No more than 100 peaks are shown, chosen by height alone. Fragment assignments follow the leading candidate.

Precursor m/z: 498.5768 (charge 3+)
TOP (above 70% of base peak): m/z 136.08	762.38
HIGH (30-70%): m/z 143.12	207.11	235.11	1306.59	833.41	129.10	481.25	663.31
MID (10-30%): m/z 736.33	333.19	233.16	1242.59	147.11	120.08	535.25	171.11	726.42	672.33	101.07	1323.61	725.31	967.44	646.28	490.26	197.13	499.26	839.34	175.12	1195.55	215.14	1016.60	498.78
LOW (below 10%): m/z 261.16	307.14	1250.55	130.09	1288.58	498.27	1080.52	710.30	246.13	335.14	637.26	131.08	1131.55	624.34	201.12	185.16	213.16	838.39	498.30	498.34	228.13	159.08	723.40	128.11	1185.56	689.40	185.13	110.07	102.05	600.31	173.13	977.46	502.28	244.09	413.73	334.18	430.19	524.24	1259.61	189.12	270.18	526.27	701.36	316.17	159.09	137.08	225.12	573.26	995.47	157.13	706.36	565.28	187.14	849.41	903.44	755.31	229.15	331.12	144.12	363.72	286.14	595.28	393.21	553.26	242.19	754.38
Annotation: Q immonium at 101.07 | E immonium at 102.05 | y1-H2O at 129.10 | y1-NH3 at 130.09 | a2 at 143.12 | a2 isotope at 144.12 | y1 at 147.11 | b2 at 171.11 | y4 at 524.24 | y5 at 595.28 | y6 at 710.30 | y7 at 839.34 | y8-CH4SO at 903.44 | y8 at 967.44 | y9 at 1080.52 | y10-CH4SO at 1131.55 | y10 at 1195.55 | y11-CH4SO at 1259.61 | y11-NH3 at 1306.59 | y11 at 1323.61
Match: GLQDLKEDATM(ox)EK, probability 99%
Theoretical neutral mass: 1492.7079 Da
Precursor error: +0.4 ppm
Share of listed intensity explained: 24%
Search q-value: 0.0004
Measured neutral mass: 1492.709 Da
Stretches of unproven order: G1-L2, T10-E12

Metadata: organism=Nicotiana benthamiana. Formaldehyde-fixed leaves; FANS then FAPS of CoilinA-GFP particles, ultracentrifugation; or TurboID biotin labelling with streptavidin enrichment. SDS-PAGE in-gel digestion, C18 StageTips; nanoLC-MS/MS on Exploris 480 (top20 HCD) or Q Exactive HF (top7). Sample conditions: material: leaf nuclear fractions and isolated Cajal bodies; extract: fluorescence-activated sorted nuclei and particles, crosslink reversed; method: label-free, Orbitrap Exploris 480, top20 HCD; pooled peak list. The digest was prepared with trypsin. Fragment m/z values are singly charged equivalents where a charge could be assigned, and as recorded otherwise.